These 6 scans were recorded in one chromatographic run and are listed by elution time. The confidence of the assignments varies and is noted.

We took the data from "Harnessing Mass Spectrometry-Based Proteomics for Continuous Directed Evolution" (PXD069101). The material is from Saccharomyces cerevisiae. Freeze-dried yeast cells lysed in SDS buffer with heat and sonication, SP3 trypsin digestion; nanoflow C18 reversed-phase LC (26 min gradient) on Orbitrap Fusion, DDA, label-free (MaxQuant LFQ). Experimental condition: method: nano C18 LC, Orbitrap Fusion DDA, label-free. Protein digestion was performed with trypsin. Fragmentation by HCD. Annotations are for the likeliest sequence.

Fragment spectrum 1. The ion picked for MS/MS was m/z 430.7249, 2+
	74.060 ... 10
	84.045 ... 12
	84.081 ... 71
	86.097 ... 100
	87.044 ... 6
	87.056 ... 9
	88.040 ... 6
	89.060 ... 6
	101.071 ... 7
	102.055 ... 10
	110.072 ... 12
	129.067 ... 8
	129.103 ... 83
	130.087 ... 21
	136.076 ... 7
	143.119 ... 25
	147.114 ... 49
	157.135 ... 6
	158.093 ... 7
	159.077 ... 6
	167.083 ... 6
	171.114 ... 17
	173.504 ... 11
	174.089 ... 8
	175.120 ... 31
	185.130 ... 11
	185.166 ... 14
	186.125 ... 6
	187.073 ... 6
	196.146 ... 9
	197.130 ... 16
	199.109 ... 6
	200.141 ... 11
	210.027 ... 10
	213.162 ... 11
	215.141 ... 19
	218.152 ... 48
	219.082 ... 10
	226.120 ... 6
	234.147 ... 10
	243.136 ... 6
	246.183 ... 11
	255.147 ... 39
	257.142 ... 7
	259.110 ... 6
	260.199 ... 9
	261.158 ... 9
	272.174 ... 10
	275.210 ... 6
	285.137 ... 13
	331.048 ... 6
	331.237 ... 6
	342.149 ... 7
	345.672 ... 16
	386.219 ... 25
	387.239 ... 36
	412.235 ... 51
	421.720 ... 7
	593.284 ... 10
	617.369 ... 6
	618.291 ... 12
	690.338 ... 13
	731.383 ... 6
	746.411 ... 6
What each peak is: 147.114 y1 +K, 234.147 y2 +S, 593.284 y5 +TEE, 690.338 y6 +P, 345.672 y6^2+, 171.114 b2 +AV, 129.103 y1-H2O, 130.087 y1-NH3, 143.119 a2, 421.720 precursor-H2O^2+, 74.060 T immonium, 84.045 E-H2O immonium, 84.081 K-NH3 immonium, 102.055 E immonium
Call: AVPTEESK (prob. 0.40)

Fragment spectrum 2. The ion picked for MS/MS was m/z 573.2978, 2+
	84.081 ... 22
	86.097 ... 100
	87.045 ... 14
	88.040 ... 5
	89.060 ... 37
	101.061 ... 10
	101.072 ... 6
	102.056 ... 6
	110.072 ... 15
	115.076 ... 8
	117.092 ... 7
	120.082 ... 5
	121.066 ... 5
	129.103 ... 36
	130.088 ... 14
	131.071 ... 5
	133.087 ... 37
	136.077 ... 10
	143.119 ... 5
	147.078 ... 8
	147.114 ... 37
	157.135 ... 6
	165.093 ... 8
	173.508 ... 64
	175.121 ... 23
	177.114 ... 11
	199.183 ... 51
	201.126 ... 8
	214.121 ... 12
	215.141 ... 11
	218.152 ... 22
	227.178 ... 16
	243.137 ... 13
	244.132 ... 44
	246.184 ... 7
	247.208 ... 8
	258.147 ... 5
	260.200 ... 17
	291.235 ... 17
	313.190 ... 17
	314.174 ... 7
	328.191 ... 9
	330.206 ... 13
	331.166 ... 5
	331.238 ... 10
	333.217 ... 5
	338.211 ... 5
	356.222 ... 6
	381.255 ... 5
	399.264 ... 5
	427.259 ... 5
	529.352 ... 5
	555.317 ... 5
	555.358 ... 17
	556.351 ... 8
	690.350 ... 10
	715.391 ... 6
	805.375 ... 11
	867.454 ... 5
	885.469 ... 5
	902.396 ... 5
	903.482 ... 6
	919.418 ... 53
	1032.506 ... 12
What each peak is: 147.114 y1 +K, 246.184 y2 +V, 333.217 y3 +S, 690.350 y6 +NQD, 805.375 y7 +D, 919.418 y8 +N, 1032.506 y9 +I, 227.178 b2 +II, 129.103 y1-H2O, 130.088 y1-NH3, 902.396 y8-NH3, 199.183 a2, 84.081 K-NH3 immonium, 86.097 L/I immonium, 88.040 D immonium, 101.072 Q immonium
Call: IINDNQDSVK (prob. 0.99)
Bonds covered: 7 of 9
Residues whose order the peaks leave open: N5-D7

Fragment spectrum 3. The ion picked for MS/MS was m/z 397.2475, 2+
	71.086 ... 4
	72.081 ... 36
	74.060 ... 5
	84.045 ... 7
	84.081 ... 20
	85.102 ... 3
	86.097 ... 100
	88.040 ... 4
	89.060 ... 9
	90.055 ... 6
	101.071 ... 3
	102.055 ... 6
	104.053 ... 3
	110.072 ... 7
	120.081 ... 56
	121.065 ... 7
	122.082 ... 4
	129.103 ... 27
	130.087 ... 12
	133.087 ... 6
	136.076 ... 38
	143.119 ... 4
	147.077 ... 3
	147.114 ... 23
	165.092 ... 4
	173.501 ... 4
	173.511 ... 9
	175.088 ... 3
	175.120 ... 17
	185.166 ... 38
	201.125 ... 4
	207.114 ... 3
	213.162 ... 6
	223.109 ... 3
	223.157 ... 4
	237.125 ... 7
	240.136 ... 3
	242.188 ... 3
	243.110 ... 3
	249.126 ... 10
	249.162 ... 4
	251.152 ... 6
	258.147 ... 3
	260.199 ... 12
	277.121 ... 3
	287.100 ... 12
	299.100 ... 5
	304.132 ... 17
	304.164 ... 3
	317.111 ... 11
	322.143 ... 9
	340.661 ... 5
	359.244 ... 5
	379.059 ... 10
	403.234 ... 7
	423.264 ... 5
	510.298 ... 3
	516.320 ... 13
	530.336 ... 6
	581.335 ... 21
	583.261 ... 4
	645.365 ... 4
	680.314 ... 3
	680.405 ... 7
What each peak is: 147.114 y1 +K, 260.199 y2 +L, 423.264 y3 +Y, 510.298 y4 +S, 581.335 y5 +A, 680.405 y6 +V, 213.162 b2 +LV, 129.103 y1-H2O, 130.087 y1-NH3, 242.188 y2-H2O, 185.166 a2, 240.136 int(VAS-H2O), 258.147 int(VAS), 304.132 int(ASY-H2O), 322.143 int(ASY), 72.081 V immonium, 84.081 K-NH3 immonium, 86.097 L/I immonium, 136.076 Y immonium
Call: LVASYLK (prob. 0.90)
Bonds covered: 6 of 6
Residues whose order the peaks leave open: none

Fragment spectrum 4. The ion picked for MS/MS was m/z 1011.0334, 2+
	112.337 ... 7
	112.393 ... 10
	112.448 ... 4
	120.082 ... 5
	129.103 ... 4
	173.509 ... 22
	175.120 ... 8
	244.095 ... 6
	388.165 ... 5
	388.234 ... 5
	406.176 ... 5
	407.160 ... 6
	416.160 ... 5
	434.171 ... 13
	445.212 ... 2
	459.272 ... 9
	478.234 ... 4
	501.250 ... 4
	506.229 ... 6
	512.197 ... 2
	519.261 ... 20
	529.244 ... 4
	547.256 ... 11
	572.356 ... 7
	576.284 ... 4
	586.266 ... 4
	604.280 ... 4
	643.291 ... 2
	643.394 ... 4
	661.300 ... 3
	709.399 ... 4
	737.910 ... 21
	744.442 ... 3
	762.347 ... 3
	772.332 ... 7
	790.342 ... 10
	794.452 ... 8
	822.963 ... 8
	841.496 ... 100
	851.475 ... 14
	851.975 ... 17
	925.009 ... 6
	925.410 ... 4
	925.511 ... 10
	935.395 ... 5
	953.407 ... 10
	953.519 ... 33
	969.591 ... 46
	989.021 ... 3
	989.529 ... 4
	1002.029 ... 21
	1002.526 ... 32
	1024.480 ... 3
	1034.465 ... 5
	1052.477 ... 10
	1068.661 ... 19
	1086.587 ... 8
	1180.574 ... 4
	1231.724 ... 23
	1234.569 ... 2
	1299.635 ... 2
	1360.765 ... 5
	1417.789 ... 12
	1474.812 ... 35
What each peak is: none made
Call: no confident match

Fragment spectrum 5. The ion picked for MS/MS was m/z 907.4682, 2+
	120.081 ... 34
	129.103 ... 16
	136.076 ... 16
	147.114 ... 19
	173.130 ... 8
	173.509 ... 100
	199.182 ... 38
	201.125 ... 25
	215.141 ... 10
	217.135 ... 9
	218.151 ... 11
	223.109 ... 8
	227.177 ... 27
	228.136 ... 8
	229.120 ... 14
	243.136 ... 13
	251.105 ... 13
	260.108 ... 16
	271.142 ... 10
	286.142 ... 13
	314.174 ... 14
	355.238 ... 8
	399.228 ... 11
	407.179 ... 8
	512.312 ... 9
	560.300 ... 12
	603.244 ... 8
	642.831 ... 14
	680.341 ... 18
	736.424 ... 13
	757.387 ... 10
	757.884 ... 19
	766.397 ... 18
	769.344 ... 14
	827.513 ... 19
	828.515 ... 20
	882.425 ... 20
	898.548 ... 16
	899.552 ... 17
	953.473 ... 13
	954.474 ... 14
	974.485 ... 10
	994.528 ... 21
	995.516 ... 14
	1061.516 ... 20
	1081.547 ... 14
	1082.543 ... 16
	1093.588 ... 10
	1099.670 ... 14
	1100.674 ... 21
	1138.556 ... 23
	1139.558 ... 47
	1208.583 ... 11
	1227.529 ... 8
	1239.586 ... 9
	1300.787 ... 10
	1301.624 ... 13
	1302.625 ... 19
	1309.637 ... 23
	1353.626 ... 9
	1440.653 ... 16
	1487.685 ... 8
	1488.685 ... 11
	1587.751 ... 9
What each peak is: none made
Call: unknown

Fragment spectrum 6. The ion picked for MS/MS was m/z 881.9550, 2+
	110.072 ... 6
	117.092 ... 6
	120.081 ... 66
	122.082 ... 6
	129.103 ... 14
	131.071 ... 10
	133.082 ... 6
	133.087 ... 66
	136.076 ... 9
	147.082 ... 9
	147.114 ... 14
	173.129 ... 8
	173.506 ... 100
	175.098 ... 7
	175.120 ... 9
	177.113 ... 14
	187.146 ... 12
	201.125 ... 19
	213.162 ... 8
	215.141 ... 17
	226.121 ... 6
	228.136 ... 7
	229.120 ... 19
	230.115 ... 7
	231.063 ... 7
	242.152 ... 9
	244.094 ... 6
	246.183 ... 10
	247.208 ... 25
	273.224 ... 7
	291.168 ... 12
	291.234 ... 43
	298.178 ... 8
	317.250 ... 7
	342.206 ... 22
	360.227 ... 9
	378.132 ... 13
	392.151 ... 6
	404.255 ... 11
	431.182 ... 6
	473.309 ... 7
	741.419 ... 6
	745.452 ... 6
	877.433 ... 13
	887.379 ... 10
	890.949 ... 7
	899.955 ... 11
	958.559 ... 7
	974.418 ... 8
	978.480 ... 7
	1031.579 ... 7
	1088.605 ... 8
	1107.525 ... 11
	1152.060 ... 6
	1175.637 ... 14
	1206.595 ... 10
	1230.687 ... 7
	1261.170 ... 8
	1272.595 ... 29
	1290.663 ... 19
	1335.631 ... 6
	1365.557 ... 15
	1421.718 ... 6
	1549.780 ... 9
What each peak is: 147.114 y1 +K, 291.168 y3 +SG, 404.255 y4 +L, 745.452 y7 +LDI, 1031.579 y10 +TNA, 1088.605 y11 +G, 1175.637 y12 +S, 1290.663 y13 +D, 1421.718 y14 +M, 229.120 b2 +LD, 342.206 b3 +L, 129.103 y1-H2O, 201.125 a2
Call: LDLMDSGTNALDILSGK (prob. 0.99)
Bonds covered: 10 of 16
Residues whose order the peaks leave open: L1-D2, T8-A10, L11-I13, S15-G16